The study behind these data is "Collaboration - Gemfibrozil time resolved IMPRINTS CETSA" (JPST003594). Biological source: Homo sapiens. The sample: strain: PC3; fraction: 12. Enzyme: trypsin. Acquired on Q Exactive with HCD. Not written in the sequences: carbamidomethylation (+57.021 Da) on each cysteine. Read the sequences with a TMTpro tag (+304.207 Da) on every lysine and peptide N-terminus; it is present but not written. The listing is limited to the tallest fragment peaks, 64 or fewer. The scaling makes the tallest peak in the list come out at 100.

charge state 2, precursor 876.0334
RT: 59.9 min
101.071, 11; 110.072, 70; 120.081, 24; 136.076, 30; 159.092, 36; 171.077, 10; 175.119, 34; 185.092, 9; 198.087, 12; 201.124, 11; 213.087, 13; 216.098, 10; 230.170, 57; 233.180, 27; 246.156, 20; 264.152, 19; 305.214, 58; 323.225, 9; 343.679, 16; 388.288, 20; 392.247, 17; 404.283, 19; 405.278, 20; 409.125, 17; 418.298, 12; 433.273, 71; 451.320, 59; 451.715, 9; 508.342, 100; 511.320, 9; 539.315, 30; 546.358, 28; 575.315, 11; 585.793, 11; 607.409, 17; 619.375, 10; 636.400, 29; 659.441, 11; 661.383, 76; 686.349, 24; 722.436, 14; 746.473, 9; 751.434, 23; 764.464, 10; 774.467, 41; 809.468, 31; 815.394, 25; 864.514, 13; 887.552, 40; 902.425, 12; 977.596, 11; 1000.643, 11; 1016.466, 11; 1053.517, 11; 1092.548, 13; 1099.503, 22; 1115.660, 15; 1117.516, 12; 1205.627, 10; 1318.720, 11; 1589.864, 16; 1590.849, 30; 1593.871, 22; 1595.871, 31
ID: QLDILIDQGK (very strong, 99%)
Modifications: only the fixed ones | Chemical formula: C66[13C]14H137N15[15N]4O23 | Mass error: +2.1 ppm | Backbone bonds with an ion: 9 of 9 | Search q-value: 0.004 | Observed mass: 1750.052 Da | Specificity: one end was not made by the enzyme | Order not shown by the fragments: none
Fragment matches:
  101.071 imm. Q
  305.214 whole tag
  405.278 a1
  433.273 b1
  451.320 y1
  508.342 y2
  546.358 b2
  619.375 y3-NH3
  636.400 y3
  661.383 b3
  746.473 a4
  751.434 y4
  774.467 b4
  864.514 y5
  887.552 b5
  977.596 y6
  1000.643 b6
  1115.660 b7